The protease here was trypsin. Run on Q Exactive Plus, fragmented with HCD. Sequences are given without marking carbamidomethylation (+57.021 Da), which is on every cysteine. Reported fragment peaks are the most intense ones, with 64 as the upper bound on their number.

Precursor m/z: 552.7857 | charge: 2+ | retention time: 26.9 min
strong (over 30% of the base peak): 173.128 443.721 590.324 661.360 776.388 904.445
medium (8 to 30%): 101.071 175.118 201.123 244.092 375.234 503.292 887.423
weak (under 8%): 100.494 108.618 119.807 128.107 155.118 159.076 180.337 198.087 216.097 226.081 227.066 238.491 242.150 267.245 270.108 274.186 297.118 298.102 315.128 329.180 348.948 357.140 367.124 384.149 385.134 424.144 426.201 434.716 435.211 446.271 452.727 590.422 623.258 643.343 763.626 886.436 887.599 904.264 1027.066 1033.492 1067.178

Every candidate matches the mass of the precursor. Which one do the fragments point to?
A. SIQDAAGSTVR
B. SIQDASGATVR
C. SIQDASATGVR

SIQDASGATVR, candidate B. The number of matched b and y ions is 10 for A, 12 for B and 10 for C.

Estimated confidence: 99%
Labelled peaks: 173.128 (a_2); 776.388 (y_8); 443.721 (y_9-H2O^2); 904.445 (y_9); 590.324 (y_6); 661.360 (y_7); 503.292 (y_5); 201.123 (b_2); 101.071 (Imm-Q); 244.092 (int. QD); 887.423 (y_9-NH3); 375.234 (y_3); 175.118 (y_1); 446.271 (y_4); 886.436 (y_9-H2O); 329.180 (b_3); 315.128 (int. QDA); 274.186 (y_2); 452.727 (y_9^2); 242.150 (int. IQ); 198.087 (int. ASG-H2O); 426.201 (b_4-H2O); 159.076 (int. AS); 216.097 (int. ASG)